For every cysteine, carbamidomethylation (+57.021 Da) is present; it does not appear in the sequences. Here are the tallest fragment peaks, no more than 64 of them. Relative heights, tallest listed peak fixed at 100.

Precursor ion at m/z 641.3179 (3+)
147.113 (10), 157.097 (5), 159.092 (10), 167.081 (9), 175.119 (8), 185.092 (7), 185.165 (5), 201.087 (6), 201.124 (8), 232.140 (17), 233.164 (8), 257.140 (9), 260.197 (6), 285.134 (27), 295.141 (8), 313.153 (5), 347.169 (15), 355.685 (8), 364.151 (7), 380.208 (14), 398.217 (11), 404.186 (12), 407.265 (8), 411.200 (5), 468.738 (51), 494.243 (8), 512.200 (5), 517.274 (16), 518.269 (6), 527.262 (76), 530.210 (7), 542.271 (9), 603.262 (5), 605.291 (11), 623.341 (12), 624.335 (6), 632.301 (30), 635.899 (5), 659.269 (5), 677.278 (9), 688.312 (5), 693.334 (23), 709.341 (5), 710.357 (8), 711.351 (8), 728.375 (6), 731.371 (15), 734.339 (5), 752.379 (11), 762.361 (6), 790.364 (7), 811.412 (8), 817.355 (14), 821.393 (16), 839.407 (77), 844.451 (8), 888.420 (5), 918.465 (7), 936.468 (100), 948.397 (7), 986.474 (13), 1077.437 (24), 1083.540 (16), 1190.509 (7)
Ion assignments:
- 936.468: y_8
- 839.407: b_7
- 527.262: b_4
- 468.738: y_8++
- 285.134: b_2
- 693.334: b_6-H2O
- 821.393: b_7-H2O
- 1083.540: b_9
- 347.169: b_6-H2O++
- 380.208: b_3-H2O
- 986.474: b_8
- 623.341: y_5
- 752.379: y_6
- 398.217: b_3
- 147.113: y_1
- 542.271: b_9++
- 167.081: internal-PS-H2O
- 677.278: internal-PSESEF
- 257.140: a_2
- 295.141: internal-PSQ-H2O
- 711.351: b_6
- 407.265: y_3
- 811.412: a_7
- 918.465: y_8-H2O
- 530.210: internal-PSESE
- 185.092: internal-PS
- 364.151: internal-SEF
- 260.197: y_2
- 313.153: internal-PSQ
- 411.200: b_7-H2O++
- 888.420: b_15++
- 157.097: internal-PS-CO
Putative peptide: HFLEPSQFPSESEFLK - 99%
Modifications: none
Formula: C90H128N20O27
Monoisotopic mass: 1920.9258 Da
Error: +3.2 ppm
Source protein: Chromodomain-helicase-DNA-binding protein 8 (CHD8, Q9HCK8)
Protein positions: 992-1007
Protein's organism: Homo sapiens
Observed mass: 1920.932 Da

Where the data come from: The analysed material came from Homo sapiens. Sample details: material: peripheral blood mononuclear cell nuclear extract; treatment: none (nuclear proteome); extract: nuclear extract, FASP digest; method: label-free, SAX fractionation; fraction: SAX pH 3. Fragmentation method: HCD.